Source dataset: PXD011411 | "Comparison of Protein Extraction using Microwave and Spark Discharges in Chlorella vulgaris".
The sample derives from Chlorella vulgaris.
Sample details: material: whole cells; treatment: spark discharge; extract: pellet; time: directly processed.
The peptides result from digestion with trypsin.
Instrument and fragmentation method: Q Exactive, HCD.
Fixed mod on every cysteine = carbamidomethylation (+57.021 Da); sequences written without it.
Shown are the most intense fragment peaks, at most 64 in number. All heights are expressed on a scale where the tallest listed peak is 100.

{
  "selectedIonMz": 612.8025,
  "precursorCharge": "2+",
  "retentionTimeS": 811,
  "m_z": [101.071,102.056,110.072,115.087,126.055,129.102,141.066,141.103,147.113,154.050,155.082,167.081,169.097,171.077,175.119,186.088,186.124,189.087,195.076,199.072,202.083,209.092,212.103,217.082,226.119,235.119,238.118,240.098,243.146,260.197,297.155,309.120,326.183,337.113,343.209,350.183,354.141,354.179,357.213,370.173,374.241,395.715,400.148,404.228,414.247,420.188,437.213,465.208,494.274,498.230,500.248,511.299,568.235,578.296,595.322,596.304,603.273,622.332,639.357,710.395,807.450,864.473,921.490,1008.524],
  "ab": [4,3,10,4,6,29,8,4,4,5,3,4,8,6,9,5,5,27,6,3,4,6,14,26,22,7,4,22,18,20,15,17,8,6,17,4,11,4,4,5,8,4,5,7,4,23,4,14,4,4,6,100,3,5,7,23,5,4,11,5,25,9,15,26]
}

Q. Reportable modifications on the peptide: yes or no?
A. No, nothing to report.

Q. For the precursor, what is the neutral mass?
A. 1223.590 Da = 2 × (m/z − 1.00728).

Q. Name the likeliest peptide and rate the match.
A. {"SESGGPAQPAPAR": 0.99}

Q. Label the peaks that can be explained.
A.
175.119,y1
343.209,y3
414.247,y4
511.299,y5
639.357,y6
710.395,y7
807.450,y8
404.228,y8++
864.473,y9
921.490,y10
1008.524,y11
217.082,b2
326.183,y3-NH3
494.274,y5-NH3
622.332,y6-NH3
395.715,y8-NH3++
199.072,b2-H2O
400.148,b5-H2O
568.235,b7-H2O
189.087,a2
141.103,int. PA-CO
155.082,int. GP
169.097,int. PA
202.083,int. SGG
212.103,int. GGP
226.119,int. QP
297.155,int. PAQ
354.179,int. GPAQ
101.071,immonium Q
102.056,immonium E